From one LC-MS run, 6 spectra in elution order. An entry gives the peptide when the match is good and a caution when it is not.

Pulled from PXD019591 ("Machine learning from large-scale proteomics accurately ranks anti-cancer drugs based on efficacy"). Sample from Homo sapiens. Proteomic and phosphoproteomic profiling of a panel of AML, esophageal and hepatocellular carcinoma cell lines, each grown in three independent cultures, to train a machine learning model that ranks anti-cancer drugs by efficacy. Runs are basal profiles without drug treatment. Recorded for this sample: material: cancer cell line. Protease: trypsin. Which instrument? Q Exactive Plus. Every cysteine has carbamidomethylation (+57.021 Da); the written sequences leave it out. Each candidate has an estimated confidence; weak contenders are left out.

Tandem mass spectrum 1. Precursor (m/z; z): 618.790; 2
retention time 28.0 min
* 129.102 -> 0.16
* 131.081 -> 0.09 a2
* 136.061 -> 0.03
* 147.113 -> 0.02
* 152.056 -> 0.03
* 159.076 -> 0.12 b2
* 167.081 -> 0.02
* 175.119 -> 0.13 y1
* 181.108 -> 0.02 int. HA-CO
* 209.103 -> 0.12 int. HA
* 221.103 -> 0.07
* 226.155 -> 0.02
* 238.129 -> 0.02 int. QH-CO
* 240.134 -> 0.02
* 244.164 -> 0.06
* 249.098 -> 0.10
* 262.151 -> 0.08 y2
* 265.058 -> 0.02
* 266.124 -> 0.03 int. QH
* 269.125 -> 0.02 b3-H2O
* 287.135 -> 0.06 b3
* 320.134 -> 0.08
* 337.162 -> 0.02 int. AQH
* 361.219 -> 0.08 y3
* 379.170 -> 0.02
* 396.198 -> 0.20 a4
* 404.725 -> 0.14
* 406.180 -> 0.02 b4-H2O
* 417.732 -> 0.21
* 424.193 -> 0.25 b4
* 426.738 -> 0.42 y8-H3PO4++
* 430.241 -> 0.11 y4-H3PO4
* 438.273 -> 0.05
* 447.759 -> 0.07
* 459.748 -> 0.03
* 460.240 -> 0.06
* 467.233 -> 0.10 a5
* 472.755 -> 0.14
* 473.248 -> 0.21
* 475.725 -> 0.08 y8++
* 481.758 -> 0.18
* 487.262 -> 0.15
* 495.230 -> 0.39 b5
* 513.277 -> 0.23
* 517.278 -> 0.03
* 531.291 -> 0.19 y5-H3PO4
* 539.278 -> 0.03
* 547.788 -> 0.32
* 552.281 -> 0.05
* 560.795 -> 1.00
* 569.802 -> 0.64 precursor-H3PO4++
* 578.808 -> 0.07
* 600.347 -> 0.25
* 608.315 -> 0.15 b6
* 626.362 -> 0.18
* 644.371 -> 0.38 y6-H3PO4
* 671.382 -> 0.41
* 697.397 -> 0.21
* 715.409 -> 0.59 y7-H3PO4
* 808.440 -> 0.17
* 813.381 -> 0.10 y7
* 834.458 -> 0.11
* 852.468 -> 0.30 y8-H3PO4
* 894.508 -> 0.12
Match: SAQHALTS[Phospho]VSR, fairly high, 85% / SAQHALT[Phospho]SVSR, very low, 10%
Same sequence; the site is what is uncertain.

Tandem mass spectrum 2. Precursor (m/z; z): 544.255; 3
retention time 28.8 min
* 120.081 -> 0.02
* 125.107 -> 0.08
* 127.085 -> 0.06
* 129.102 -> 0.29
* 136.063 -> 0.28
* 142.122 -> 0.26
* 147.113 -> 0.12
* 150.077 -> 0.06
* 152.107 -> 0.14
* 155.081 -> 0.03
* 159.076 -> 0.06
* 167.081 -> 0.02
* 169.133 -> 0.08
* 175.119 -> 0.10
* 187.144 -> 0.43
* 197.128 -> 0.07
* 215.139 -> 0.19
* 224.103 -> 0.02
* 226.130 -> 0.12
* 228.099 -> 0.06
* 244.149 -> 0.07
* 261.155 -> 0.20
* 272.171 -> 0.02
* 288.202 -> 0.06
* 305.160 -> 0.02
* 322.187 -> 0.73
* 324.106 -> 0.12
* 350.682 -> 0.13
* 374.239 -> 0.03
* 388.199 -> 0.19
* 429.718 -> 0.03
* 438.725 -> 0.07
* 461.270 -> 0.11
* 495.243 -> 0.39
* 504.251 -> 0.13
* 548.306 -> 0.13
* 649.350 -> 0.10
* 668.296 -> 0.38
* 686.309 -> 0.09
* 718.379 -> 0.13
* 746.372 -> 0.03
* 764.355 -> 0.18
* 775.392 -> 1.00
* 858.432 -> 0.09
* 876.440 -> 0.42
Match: unidentified

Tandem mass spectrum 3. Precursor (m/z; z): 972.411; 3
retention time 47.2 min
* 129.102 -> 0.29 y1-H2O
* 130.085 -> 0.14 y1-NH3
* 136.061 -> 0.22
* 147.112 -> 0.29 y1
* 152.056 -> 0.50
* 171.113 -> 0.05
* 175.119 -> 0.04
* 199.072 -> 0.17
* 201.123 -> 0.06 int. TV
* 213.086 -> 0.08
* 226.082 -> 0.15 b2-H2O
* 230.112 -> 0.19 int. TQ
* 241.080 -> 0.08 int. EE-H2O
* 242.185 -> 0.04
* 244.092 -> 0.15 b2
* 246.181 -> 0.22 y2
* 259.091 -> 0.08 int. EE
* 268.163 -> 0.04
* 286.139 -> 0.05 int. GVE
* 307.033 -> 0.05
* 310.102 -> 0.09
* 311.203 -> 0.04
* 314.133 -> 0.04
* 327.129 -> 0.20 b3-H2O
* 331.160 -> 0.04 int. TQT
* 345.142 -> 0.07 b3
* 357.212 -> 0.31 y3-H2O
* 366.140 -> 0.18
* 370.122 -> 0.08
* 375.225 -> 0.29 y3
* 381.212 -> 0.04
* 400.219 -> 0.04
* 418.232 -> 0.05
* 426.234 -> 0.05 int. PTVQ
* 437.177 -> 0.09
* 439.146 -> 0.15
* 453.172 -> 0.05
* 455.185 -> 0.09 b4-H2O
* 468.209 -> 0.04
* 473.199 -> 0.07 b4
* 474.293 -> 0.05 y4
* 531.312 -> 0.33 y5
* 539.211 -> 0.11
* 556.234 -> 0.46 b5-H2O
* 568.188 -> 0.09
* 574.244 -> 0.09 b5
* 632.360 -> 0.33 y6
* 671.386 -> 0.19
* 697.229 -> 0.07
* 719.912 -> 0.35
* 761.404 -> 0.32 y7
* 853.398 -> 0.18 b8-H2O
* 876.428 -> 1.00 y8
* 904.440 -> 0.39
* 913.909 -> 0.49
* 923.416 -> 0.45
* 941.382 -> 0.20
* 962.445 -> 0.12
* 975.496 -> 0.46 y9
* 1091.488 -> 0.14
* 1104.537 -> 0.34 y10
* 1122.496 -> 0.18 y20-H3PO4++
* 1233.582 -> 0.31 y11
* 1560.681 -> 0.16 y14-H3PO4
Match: ENTQTPTVQEES[Phospho]EEEEVDETGVEVK, fairly high, 85% / ENTQTPT[Phospho]VQEESEEEEVDETGVEVK, very low, 15%
Same sequence; the site is what is uncertain.

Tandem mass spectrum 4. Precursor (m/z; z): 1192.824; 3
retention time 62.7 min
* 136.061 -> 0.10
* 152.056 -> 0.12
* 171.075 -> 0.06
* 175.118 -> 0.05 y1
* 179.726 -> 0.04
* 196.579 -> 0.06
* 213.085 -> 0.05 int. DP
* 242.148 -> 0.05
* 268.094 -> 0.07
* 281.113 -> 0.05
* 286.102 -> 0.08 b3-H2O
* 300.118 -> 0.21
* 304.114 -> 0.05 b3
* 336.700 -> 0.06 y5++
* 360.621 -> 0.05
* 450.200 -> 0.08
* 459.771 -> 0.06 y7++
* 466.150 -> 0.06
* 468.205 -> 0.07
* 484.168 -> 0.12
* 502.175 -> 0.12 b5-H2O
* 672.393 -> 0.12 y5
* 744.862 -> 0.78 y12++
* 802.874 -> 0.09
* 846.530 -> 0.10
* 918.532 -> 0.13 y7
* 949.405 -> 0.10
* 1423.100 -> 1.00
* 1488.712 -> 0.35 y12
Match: DSTESIPVSDEDS[Phospho]DAMVDDPNDEDFVPFRPR, very low, 20% / DSTES[Phospho]IPVSDEDSDAMVDDPNDEDFVPFRPR, very low, 15% / DSTESIPVS[Phospho]DEDSDAMVDDPNDEDFVPFRPR, very low, 15% / something else, low, 50%
Same sequence; the site is what is uncertain.

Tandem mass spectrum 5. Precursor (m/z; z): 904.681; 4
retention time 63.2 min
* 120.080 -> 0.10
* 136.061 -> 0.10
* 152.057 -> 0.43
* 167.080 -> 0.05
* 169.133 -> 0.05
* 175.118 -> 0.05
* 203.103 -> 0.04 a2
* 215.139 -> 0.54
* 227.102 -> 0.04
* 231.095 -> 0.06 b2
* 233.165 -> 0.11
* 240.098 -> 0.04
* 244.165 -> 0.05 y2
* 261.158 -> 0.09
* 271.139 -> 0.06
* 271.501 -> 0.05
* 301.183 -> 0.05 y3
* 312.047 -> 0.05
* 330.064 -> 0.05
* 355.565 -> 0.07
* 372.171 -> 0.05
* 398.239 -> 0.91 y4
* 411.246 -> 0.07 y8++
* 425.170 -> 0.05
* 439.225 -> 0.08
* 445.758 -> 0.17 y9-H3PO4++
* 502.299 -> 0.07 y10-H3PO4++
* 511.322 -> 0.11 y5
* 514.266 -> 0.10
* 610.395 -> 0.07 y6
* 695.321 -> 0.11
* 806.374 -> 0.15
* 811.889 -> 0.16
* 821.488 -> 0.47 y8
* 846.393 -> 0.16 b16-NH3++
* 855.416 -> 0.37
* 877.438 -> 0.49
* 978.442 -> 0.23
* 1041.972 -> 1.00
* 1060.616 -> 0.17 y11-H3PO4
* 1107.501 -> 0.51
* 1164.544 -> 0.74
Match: TESSSDRIPVHQNGLSMNQMLMGLS[Phospho]PNVLPGPK as its M+1 isotope, low, 45% / TES[Phospho]SSDRIPVHQN[Deamidated]GLSMNQMLMGLSPNVLPGPK, very low, 20% / something else, very low, 35%

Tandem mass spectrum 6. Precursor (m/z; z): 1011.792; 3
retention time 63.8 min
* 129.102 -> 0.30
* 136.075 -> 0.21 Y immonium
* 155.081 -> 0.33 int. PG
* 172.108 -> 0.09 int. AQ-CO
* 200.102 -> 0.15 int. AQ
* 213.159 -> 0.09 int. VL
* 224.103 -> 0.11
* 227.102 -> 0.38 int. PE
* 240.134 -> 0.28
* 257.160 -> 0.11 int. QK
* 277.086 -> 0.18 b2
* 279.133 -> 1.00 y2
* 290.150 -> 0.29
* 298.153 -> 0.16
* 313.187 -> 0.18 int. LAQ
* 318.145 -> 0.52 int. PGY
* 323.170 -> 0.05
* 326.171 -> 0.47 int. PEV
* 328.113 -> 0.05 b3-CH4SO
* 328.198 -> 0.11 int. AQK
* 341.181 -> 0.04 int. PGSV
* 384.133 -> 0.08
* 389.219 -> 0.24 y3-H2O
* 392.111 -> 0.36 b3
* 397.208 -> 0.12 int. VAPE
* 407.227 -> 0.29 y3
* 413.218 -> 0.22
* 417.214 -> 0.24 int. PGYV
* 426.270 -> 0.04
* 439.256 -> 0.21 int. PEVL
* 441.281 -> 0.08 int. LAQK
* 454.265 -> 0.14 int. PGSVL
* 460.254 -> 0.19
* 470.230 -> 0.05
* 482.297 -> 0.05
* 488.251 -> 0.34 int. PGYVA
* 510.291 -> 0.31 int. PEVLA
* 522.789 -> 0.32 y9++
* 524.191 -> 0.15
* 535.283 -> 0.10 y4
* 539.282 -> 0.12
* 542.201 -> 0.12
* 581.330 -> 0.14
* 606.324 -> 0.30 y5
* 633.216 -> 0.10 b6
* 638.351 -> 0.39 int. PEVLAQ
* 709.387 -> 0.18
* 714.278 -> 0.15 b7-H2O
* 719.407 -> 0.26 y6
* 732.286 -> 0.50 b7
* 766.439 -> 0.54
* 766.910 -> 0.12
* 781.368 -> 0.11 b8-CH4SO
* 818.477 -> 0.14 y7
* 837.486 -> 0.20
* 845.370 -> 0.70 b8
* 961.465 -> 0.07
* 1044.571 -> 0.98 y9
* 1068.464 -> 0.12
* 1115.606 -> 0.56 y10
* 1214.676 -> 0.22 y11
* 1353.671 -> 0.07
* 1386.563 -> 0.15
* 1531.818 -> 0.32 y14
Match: M[Oxidation]EDPGSVLSTACGT[Phospho]PGYVAPEVLAQKPY, medium, 75% / M[Oxidation]EDPGSVLS[Phospho]TACGTPGYVAPEVLAQKPY, very low, 10% / M[Oxidation]EDPGSVLST[Phospho]ACGTPGYVAPEVLAQKPY, very low, 10%
Same sequence; the site is what is uncertain.